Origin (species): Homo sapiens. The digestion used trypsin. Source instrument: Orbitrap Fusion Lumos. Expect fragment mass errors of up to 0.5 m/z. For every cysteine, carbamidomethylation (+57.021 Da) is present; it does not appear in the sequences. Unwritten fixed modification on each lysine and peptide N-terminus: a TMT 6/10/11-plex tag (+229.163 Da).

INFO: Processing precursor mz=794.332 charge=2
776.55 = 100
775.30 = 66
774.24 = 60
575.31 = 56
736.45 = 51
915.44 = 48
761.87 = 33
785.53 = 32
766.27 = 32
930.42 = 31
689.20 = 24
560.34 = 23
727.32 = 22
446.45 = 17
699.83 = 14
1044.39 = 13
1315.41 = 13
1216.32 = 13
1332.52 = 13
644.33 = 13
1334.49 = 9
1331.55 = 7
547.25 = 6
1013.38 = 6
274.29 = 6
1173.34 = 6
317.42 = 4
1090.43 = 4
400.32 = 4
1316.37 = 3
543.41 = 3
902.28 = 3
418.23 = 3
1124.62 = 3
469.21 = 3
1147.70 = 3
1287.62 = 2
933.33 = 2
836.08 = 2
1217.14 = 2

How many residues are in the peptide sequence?
The peptide is 10 residues long.

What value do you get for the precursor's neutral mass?
1586.649 Da, found by subtracting 1.00728 from the m/z and multiplying the difference by 2.

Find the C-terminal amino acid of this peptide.
Arginine, R.

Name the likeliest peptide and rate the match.
DTETVY(ph)S(ph)EVR (95%)

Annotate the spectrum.
* 274.29 = y2
* 317.42 = a1
* 418.23 = a2
* 446.45 = b2
* 547.25 = a3
* 575.31 = b3
* 775.30 = b5
* 785.53 = prec-H2O++
* 915.44 = y7-H3PO4
* 1013.38 = y7
* 1044.39 = y8-H3PO4
* 1124.62 = y8-H2O
* 1216.32 = b8-H3PO4
* 1217.14 = b8-H3PO4 M+1
* 1315.41 = b9-H3PO4
* 1316.37 = b9-H3PO4 M+1

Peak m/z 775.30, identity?
The peak at m/z 775.30 belongs to b5, i.e. the first 5 residues (DTETV), charge 1+.

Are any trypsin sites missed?
No site was missed.

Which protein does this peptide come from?
Platelet endothelial cell adhesion molecule (PECAM1, P16284), residues 708 to 717.

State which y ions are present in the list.
y2 and y7.